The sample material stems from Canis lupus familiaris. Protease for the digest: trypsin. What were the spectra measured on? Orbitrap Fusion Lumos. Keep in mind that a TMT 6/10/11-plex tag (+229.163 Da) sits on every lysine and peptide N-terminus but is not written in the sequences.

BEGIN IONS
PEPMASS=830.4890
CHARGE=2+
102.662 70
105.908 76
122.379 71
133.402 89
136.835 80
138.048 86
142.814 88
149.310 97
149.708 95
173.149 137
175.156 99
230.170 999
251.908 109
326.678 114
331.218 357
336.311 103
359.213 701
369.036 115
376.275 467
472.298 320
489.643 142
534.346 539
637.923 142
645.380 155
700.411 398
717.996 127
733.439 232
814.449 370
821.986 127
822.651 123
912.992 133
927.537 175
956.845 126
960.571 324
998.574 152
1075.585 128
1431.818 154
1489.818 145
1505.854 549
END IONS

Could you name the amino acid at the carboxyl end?
The residue is lysine (K).

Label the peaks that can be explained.
intact tag = 230.17; a1 = 331.22; b1 = 359.21; y1 = 376.28; b2 = 472.30; y3 = 534.35; y4-NH3 = 645.38; b4 = 700.41; y5 = 733.44; b5 = 814.45; precursor-NH3++ = 821.99; b6 = 927.54; y7 = 960.57; b7 = 998.57; y8 = 1075.59

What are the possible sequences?
- ELLDNLAQGTK (confidence 0.99)

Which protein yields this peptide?
Epiplakin (A0A8P0P639), residues 2203 to 2213 (not unique: other genes encoding it, 2).

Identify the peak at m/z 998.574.
m/z 998.574 is labelled b7, which refers to the first 7 residues (ELLDNLA), charge 1+.